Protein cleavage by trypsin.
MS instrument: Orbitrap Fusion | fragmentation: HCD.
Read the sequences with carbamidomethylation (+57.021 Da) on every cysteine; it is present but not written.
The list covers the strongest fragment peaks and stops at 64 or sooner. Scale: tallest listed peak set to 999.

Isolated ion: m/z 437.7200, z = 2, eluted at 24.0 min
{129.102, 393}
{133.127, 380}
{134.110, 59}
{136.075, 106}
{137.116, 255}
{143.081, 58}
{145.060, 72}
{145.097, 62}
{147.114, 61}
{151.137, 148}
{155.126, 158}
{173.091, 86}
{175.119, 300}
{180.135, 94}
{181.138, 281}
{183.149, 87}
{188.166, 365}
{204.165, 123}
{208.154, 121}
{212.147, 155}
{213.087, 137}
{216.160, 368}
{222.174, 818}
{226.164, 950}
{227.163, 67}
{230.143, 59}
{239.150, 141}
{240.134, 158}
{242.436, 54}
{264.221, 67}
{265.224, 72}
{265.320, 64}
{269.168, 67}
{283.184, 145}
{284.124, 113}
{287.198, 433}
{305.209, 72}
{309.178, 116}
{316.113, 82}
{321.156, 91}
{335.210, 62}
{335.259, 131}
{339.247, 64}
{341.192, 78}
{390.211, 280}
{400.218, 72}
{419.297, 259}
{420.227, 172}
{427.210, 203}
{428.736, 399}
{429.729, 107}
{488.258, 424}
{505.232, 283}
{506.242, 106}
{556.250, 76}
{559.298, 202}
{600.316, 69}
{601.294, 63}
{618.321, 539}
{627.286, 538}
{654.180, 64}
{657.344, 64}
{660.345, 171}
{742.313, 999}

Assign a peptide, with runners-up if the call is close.
K[Label:2H(4)]DAEMDR[Label:13C(6)] [0.99]

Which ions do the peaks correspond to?
181.138 → y1
427.210 → y3
556.250 → y4
627.286 → y5
742.313 → y6
230.143 → b2-H2O